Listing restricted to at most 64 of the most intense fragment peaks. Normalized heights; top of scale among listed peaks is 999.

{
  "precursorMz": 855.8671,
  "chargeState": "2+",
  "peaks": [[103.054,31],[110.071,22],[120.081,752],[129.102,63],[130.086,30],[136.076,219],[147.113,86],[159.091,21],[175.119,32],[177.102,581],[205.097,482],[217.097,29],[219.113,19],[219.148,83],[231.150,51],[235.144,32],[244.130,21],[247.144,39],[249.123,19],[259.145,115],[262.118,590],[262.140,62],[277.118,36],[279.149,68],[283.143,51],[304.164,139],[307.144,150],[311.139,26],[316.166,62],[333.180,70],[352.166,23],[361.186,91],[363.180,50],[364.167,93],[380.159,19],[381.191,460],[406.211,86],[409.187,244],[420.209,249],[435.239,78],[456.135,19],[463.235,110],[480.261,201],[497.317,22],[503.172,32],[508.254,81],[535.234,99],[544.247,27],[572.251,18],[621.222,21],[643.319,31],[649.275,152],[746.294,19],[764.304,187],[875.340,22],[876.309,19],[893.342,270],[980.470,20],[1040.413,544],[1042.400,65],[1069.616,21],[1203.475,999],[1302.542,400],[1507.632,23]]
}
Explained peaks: 1203.475 = y10+, 120.081 = imm. F, 262.118 = b3+, 177.102 = a2+, 1040.413 = y9+, 205.097 = b2+, 381.191 = a4+, 1302.542 = y11+, 893.342 = y8+, 420.209 = y4+, 409.187 = b4+, 136.076 = imm. Y, 480.261 = a5+, 764.304 = y7+, 649.275 = y6+, 304.164 = internal-GFV, 535.234 = y5+, 147.113 = y1+, 219.148 = internal-FV-CO, 508.254 = b5+, 333.180 = y3+, 129.102 = y1-H2O+, 262.140 = y2+, 283.143 = internal-YF-CO, 247.144 = internal-FV, 277.118 = internal-FE, 130.086 = y1-NH3+, 311.139 = internal-YF, 352.166 = internal-FGF, 875.340 = y8-H2O+, 244.130 = y2-H2O+, 746.294 = y7-H2O+, 249.123 = internal-FE-CO, 876.309 = y8-NH3+
Interpretation: GFGFVYFEDNDSADK (0.99)
Mods: none; Monoisotopic mass: 1709.7209 Da; Protein: Zgc:77366 (hnrnpa0a, Q6NYB0); Position in protein: 143-157; Organism: Danio rerio; Observed mass: 1709.720 Da; Residues whose order the peaks leave open: G1-F2

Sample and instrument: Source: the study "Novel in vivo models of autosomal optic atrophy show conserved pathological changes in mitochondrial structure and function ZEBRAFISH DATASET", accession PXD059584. The material is from Danio rerio. The sample: material: larval heads. Enzyme: trypsin. Source instrument: Q Exactive. Where isotope peaks gave a fragment's charge, it was converted to its singly charged m/z.